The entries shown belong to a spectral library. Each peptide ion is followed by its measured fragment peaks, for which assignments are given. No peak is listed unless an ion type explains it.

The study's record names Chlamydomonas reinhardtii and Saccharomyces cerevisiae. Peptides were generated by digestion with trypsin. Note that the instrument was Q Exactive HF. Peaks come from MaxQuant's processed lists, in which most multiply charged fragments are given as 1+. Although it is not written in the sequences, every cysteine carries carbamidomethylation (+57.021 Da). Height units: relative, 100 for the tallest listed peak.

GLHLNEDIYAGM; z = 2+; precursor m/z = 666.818
104.0533 14 imm. M
110.0716 16 imm. H
136.0759 100 imm. Y
150.0586 48 y1
207.0802 42 y2
278.1151 11 y3
292.1304 7 internal YAG
308.1726 13 b3
423.1686 7 y4-H2O
664.3420 6 b6
779.3710 33 b7
864.4543 10 a8
875.4301 7 b8-NH3
892.4512 45 b8
1055.5140 8 b9
Estimated probability: 99%

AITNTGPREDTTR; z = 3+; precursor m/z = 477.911
102.0550 1 imm. E
112.0873 1 imm. R-NH3
157.1337 38 a2
158.0929 2 y1-NH3
159.0771 1 internal TG
175.1197 8 y1
185.1286 7 b2
216.0977 3 internal TN
377.2138 11 y3
437.7220 2 y7^2
492.2407 1 y4
565.2596 2 y10-NH3^2
680.8382 2 y12^2
857.4111 2 y7-NH3
914.4261 3 y8-NH3
931.4573 6 y8
1015.4803 1 y9-NH3
1032.5070 5 y9
1146.5508 14 y10
1247.5967 100 y11
1342.6664 2 y12-H2O
Estimated probability: 99%